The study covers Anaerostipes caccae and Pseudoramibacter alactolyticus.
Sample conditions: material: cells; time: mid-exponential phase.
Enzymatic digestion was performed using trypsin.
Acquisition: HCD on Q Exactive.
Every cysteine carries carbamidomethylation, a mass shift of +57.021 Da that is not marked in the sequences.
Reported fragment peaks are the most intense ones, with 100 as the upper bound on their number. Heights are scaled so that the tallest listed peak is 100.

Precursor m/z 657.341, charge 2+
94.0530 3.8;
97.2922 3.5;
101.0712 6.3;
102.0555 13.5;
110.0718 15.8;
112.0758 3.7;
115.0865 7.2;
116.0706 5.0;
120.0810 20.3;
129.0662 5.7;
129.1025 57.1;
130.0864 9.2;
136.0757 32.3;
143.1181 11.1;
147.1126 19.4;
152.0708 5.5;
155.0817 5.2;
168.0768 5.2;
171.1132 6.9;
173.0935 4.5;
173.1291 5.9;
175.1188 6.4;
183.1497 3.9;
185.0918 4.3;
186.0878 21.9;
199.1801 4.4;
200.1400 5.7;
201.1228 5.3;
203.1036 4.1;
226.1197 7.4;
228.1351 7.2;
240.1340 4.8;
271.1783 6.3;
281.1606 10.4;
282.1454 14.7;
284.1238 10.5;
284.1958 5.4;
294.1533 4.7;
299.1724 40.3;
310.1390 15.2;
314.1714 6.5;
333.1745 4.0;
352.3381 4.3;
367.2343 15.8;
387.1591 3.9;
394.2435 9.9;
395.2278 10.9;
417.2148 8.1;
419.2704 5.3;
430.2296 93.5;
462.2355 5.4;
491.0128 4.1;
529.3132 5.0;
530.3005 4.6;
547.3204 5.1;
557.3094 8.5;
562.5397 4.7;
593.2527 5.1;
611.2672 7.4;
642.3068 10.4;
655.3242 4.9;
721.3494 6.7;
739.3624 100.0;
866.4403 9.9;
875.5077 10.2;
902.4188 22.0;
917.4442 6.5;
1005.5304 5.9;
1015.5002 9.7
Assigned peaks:
101.0712: a1
102.0555: immonium E
129.1025: y1-H2O
130.0864: y1-NH3
136.0757: immonium Y
143.1181: internal-GL-CO
147.1126: y1
155.0817: internal-PG
168.0768: b2-H2O
171.1132: internal-GL
186.0878: b2
271.1783: a3
281.1606: b3-H2O
282.1454: b3-NH3
284.1238: internal-PGE
284.1958: internal-GLL
299.1724: b3
310.1390: internal-PPD
333.1745: y3
394.2435: b4-H2O
395.2278: b4-NH3
430.2296: y4
557.3094: b5-H2O
593.2527: internal-PPDPGE
642.3068: y6
721.3494: y7-H2O
739.3624: y7
866.4403: b8-H2O
902.4188: y8
1015.5002: y9
Rank 1: QGLLYPPDPGEK
Estimated confidence: very high, 99%
Calculated mass: 1312.6663 Da
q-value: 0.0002
Protein: Glycolate oxidase, subunit GlcD (ANACAC_01345, B0MCQ3)
Position in protein: 132-143
Organism: Anaerostipes caccae
Residues the ladder does not order: Q1-G2, P7-D8, G10-E11